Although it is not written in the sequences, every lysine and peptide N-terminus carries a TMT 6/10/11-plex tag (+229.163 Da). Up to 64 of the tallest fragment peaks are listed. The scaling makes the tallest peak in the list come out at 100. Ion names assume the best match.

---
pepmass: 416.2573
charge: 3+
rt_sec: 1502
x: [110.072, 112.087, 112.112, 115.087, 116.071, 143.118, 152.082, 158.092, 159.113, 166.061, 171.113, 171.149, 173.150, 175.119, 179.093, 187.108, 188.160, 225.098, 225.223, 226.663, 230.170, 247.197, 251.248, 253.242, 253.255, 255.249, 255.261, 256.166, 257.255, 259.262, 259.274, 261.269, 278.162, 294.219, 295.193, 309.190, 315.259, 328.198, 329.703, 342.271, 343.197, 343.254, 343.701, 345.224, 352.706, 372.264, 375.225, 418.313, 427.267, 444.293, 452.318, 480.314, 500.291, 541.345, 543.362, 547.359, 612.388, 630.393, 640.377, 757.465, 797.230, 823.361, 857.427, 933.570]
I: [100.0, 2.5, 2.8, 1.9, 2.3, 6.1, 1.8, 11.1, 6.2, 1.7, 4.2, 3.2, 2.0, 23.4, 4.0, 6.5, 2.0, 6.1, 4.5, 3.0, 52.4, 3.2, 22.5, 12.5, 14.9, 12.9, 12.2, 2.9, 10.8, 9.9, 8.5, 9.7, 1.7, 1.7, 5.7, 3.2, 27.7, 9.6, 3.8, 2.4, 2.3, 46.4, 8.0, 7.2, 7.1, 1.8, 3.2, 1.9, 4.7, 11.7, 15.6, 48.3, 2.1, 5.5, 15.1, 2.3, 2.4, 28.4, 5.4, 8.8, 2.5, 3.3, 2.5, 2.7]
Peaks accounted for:
  110.072 immonium H
  230.170 intact tag
  480.314 b2+
  343.254 b1+
  630.393 y6+
  315.259 a1+
  175.119 y1+
  452.318 a2+
  543.362 y5+
  444.293 y4+
  158.092 y1-NH3+
  328.198 y3-NH3+
  343.701 b4-H2O++
  345.224 y3+
  352.706 b4++
  187.108 SV internal
  159.113 SV-CO internal
  225.098 HS internal
  143.118 GL-CO internal
  427.267 y4-NH3+
  171.113 GL internal
  309.190 b3++
  375.225 y7-H2O++
  256.166 VVG internal
  112.087 immonium R-NH3
  612.388 y6-H2O+
  343.197 SVVG internal
Interpretation: IHHSVVGLR - near certain, 99%
Mods: only the fixed ones; Elemental formula: C53[13C]4H96N17[15N]O13; Intensity explained: 70%; Bond coverage: 7 of 8; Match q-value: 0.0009; Measured neutral mass: 1245.750 Da; Order taken from the database: G7-L8

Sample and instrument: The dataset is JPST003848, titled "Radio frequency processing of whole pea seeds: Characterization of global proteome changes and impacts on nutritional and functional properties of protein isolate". Sample from Lathyrus oleraceus subsp. oleraceus. Experimental condition: material: seed protein isolate. Cleavage enzyme: trypsin. Measurements were performed with Q Exactive as the instrument.